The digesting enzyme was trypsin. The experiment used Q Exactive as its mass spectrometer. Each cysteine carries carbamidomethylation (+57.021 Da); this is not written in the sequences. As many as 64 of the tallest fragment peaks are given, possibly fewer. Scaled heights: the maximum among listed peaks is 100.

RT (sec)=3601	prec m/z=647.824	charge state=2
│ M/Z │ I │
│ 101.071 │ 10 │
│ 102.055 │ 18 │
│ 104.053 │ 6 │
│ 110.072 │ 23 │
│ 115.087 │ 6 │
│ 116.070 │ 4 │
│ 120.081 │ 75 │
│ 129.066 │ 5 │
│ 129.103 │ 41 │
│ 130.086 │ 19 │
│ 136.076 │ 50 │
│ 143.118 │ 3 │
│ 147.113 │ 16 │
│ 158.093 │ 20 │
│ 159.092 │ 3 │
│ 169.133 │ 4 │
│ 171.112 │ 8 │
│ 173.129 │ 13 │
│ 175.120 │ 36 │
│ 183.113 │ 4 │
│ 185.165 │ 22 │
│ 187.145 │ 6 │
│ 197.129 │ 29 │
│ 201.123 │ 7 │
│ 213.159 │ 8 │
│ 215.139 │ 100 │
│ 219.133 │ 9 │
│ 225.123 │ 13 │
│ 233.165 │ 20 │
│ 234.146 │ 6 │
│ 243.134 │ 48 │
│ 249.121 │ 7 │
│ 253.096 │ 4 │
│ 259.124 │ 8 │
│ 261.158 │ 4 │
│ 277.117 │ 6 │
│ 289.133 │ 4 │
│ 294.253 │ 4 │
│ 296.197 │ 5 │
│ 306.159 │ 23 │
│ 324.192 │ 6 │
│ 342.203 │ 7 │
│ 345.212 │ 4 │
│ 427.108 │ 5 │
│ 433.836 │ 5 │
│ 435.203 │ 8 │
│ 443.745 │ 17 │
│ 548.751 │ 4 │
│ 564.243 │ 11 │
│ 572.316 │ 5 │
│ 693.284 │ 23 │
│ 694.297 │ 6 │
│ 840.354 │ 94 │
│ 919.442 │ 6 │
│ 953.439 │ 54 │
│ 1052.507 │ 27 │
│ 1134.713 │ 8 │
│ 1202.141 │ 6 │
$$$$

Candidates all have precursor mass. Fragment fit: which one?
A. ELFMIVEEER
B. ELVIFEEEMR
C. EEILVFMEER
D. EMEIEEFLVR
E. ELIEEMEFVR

Which one? B, ELVIFEEEMR. Matching b and y ions: 3 for A, 10 for B, 2 for C, 1 for D and 3 for E.

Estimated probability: 0.99
Annotated peaks: 102.055 = a1, 104.053 = imm. M, 120.081 = imm. F, 158.093 = y1-NH3, 175.120 = y1, 185.165 = internal LV-CO, 213.159 = internal LV, 215.139 = a2, 225.123 = b2-H2O, 233.165 = internal IF-CO, 243.134 = b2, 249.121 = internal FE-CO, 261.158 = internal IF, 277.117 = internal FE, 289.133 = y2-NH3, 306.159 = y2, 324.192 = b3-H2O, 342.203 = b3, 435.203 = y3, 564.243 = y4, 693.284 = y5, 840.354 = y6, 953.439 = y7, 1052.507 = y8